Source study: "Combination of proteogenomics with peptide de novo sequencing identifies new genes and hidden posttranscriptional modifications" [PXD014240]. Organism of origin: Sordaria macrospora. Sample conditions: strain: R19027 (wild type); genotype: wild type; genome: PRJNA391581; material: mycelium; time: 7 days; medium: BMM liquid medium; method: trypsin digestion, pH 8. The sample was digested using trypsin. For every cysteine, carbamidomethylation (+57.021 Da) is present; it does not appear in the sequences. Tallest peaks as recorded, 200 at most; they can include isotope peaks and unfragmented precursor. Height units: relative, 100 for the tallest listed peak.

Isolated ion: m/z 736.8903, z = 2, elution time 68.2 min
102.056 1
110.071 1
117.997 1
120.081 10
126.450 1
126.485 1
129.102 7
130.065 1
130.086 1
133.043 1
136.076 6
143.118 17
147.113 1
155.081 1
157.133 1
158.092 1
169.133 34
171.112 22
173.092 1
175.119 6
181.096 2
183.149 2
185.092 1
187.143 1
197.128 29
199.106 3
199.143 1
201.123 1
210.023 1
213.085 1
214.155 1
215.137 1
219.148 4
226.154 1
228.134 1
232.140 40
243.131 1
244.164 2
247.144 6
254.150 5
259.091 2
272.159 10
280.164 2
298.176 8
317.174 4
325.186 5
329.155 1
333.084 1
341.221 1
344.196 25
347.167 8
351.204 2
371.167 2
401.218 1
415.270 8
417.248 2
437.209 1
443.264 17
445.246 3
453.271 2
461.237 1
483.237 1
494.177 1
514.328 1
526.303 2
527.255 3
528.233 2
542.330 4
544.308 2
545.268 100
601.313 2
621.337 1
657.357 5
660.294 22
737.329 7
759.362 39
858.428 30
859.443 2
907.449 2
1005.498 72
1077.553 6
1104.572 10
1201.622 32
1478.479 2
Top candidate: GITPVFVVDPTN[Deamidated]GR
Chance of being right: 99%
PTMs: deamidation on N12; Elemental formula: C66H105N17O21; Precursor mass error: -0.7 ppm; Protein: Mannose-1-phosphate guanyltransferase (SMACR_08304, A0A8S8ZQ17); Location: 191-204
Fragment matches: imm F at 120.08, a2 at 143.12, y1-NH3 at 158.09, int PV-CO at 169.13, b2 at 171.11, y1 at 175.12, int TP-H2O at 181.10, int DP-CO at 185.09, int IT-CO at 187.14, int PV at 197.13, int TP at 199.11, int VV at 199.14, int DP at 213.09, int IT at 215.14, int VF-CO at 219.15, y2 at 232.14, a3 at 244.16, int VF at 247.14, b3-H2O at 254.15, b3 at 272.16, int TPV-H2O at 280.16, int TPV at 298.18, y3-H2O at 329.16, int PVF at 344.20, y3 at 347.17, b4-H2O at 351.20, int PVFV at 443.26, int TPVF at 445.25, int FVVD at 461.24, y5-H2O at 527.26, int PVFVV at 542.33, y5 at 545.27, y11²⁺ at 601.31, int PVFVVD at 657.36, y6 at 660.29, y7 at 759.36, y8 at 858.43, y9 at 1005.50, y10 at 1104.57, y11 at 1201.62